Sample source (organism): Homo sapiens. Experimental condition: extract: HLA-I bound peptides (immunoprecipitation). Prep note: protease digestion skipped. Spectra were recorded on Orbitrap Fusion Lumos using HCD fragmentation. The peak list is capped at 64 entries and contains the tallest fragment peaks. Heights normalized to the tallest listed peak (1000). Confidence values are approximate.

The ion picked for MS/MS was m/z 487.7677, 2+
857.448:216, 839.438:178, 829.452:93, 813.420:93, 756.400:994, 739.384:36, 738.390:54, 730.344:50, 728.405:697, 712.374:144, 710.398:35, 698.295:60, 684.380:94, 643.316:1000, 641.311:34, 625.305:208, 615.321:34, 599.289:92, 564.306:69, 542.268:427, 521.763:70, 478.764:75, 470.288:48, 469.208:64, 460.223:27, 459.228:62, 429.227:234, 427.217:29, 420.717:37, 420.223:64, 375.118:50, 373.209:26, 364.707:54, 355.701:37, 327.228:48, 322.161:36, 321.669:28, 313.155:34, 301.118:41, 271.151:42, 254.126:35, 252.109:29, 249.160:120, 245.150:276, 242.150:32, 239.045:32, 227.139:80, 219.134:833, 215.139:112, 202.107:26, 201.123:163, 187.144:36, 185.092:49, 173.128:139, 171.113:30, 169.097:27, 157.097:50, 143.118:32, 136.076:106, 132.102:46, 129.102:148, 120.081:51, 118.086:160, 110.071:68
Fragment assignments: 118.086: y1, 219.134: y2, 271.151: b2, 542.268: b5, 643.316: b6, 322.161: b6²⁺, 756.400: b7, 857.448: b8, 429.227: b8²⁺, 201.123: y2-H2O, 254.126: b2-NH3, 625.305: b6-H2O, 313.155: b6-H2O²⁺, 738.390: b7-H2O, 839.438: b8-H2O, 420.223: b8-H2O²⁺, 420.717: b8-NH3²⁺, 615.321: a6, 728.405: a7, 829.452: a8, 478.764: p-H2O²⁺, 129.102: internal-VG-CO, 157.097: internal-VG, 187.144: internal-TI-CO, 215.139: internal-TI
Candidate sequences:
1) NRVGDTITV | confident, 99%
Mods: none
Monoisotopic mass: 973.5193 Da
Precursor mass error: +1.6 ppm
Share of listed intensity explained: 71%
Bond coverage: 5 of 8
Protein match: Leucine zipper protein 1 (LUZP1, Q86V48)
Location: 1007-1015
Organism: Homo sapiens
Precursor neutral mass: 973.521 Da
Residues whose order the peaks leave open: N1-R2, V3-D5